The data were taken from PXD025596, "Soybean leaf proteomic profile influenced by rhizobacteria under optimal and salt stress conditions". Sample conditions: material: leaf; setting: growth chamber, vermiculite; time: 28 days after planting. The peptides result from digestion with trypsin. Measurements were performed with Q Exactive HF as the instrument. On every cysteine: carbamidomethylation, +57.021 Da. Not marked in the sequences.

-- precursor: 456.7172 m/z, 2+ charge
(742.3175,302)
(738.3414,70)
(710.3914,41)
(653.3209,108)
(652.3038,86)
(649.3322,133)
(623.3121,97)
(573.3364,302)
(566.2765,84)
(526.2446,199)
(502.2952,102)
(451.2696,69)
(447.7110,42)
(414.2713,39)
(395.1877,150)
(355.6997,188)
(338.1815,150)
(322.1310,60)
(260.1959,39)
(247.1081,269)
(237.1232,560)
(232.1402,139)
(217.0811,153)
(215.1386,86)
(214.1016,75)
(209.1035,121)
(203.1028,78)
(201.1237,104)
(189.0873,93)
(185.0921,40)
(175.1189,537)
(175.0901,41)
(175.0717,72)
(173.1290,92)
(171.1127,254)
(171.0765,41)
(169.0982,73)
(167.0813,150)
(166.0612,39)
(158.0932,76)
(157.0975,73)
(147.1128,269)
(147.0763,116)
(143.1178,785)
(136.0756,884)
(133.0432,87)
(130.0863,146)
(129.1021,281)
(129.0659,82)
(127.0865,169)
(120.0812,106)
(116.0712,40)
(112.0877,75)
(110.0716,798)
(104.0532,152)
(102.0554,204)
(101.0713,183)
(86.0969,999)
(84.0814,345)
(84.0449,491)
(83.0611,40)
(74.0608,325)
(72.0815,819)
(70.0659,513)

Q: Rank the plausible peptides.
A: AVSEMYGR
P(correct): 90%
Other candidates: none in contention

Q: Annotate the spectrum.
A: 175.1189 = y1, 232.1402 = y2, 526.2446 = y4, 742.3175 = y6, 171.1127 = b2, 158.0932 = y1-NH3, 143.1178 = a2, 447.7110 = precursor-H2O++, 72.0815 = imm. V, 84.0449 = imm. E-H2O, 102.0554 = imm. E, 104.0532 = imm. M, 112.0877 = imm. R-NH3, 136.0756 = imm. Y

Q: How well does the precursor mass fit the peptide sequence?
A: Taking 456.7158 as the calculated m/z, the error equals +3.0 ppm.

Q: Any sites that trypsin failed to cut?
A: Count: 0.

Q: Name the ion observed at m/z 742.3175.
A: The peak at m/z 742.3175 belongs to y6, i.e. the last 6 residues (SEMYGR), charge 1+.

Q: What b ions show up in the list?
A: b2.